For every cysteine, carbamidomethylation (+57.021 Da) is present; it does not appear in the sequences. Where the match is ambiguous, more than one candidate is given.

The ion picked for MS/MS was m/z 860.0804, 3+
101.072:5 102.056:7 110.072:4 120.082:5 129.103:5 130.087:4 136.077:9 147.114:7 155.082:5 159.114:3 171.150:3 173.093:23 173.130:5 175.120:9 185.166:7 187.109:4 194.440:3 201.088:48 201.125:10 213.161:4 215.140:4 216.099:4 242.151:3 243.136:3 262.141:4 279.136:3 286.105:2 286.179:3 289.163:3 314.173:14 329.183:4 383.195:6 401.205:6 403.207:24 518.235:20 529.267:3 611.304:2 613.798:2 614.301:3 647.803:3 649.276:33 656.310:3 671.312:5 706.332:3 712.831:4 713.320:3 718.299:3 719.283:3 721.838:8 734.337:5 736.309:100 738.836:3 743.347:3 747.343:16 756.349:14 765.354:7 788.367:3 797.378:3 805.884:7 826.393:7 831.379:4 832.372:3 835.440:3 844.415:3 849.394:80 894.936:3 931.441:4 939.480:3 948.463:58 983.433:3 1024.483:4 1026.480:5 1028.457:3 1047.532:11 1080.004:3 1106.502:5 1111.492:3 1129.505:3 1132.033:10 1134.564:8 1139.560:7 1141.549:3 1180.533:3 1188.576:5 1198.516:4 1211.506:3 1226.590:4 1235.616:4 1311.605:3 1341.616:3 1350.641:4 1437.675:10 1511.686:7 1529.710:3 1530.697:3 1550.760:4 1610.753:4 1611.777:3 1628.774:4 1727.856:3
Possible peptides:
1. [Carbamyl]-EELGQLQTQASDTSVVLSMDNNR: 99%
PTMs: carbamylation on the N-terminus; Chemical formula: C103H172N32O43S; Calculated mass: 2577.1977 Da; Error: +8.4 ppm; Share of listed intensity explained: 54%; Source protein: Keratin, type II cytoskeletal 78 (KRT78, Q8N1N4); Residues: 252-274; Protein's organism: Homo sapiens
Peak labels: 175.12: y1 +R, 289.16: y2 +N, 403.21: y3 +N, 518.24: y4 +D, 649.28: y5 +M, 736.31: y6 +S, 849.39: y7 +L, 948.46: y8 +V, 1047.53: y9 +V, 1134.56: y10 +S, 1235.62: y11 +T, 1350.64: y12 +D, 1437.68: y13 +S, 1141.55: b10, 718.30: y6-H2O, 719.28: y6-NH3, 831.38: y7-H2O, 832.37: y7-NH3, 931.44: y8-NH3, 159.11: internal SV-CO, 173.13: internal LS-CO, 185.17: internal VL-CO, 187.11: internal SV, 201.13: internal LS, 213.16: internal VL, 215.14: internal EL-CO, 242.15: internal QL, 243.14: internal EL, 286.18: internal SVV, 101.07: imm(Q), 102.06: imm(E)

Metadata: Organism(s): Homo sapiens. The sample: material: saliva; clinical group: healthy; fraction: 2. Peptides were fragmented with HCD.